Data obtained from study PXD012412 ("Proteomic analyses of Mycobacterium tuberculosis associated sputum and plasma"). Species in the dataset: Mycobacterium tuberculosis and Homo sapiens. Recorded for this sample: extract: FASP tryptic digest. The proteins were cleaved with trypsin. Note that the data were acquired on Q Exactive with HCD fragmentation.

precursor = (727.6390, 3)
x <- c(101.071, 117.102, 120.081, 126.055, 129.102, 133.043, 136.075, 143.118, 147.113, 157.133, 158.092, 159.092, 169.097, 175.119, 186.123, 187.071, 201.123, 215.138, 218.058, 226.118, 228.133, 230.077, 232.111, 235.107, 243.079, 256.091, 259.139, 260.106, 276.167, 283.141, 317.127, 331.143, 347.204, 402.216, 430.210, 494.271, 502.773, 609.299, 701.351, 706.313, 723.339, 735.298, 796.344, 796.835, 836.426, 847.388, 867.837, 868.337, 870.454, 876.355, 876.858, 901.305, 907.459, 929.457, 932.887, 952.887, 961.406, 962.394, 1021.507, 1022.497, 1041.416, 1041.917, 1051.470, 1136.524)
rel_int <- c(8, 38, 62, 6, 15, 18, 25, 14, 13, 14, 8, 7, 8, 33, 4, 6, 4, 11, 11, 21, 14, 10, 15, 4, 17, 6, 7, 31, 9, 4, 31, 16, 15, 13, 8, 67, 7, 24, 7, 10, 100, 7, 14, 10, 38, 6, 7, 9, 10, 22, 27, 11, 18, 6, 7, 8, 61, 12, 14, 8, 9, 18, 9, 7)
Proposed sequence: VC[Carbamidomethyl]GLC[Carbamidomethyl]GNFDDNAINDFATR and a sodium ion in place of a proton (+21.982 Da), position not fixed by the fragments 90%
From protein: Mucin-5B (MUC5B, Q9HC84) | Position in protein: 1022-1040 | Species: Homo sapiens
Peak labels: 120.081 is immonium F | 133.043 is immonium C(cam) | 158.092 is y1-NH3 | 175.119 is y1 | 218.058 is internal C[Carbamidomethyl]G | 228.133 is internal IN | 230.077 is internal DN | 232.111 is a2 | 259.139 is y2-NH3 | 260.106 is b2 | 276.167 is y2 | 317.127 is b3 | 331.143 is internal C[Carbamidomethyl]GL | 347.204 is y3 | 402.216 is a4 | 430.210 is b4 | 494.271 is y4 | 609.299 is y5 | 706.313 is y6-NH3 | 723.339 is y6 | 796.344 is y14++ | 836.426 is y7 | 867.837 is y15-NH3++ | 868.337 is y15-NH3++ isotope | 876.355 is y15++ | 876.858 is y15++ isotope | 907.459 is y8 | 932.887 is y16++ | 952.887 is y17-NH3++ | 961.406 is y17++ | 1021.507 is y9 | 1041.416 is y18++ | 1041.917 is y18++ isotope | 1136.524 is y10